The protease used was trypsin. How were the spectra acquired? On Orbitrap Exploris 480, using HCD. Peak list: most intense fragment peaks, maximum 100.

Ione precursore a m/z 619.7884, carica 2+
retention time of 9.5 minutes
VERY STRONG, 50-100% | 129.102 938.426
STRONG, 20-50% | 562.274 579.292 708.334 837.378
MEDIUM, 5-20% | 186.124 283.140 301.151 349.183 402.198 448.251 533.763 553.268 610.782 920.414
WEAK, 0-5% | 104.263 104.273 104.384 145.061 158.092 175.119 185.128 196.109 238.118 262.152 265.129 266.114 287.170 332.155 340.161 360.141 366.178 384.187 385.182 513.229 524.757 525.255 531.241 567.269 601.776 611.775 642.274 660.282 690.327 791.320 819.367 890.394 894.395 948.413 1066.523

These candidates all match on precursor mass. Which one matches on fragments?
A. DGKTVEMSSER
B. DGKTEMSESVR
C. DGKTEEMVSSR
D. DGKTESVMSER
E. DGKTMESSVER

Choice C, DGKTEEMVSSR.

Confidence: 0.99
Fragment assignments:
145.061,a2
158.092,y1-NH3
175.119,y1
186.124,int GK
262.152,y2
283.140,b3-H2O
287.170,int GKT
301.151,b3
332.155,y3-NH3
349.183,y3
360.141,int TEE
384.187,b4-H2O
402.198,b4
448.251,y4
513.229,b5-H2O
524.757,y9-H2O^2
525.255,y9-NH3^2
531.241,b5
533.763,y9^2
553.268,y10-H2O^2
562.274,y10^2
579.292,y5
610.782,parent-H2O^2
642.274,b6-H2O
660.282,b6
690.327,y6-H2O
708.334,y6
791.320,b7
819.367,y7-H2O
837.378,y7
890.394,b8
920.414,y8-H2O
938.426,y8
1066.523,y9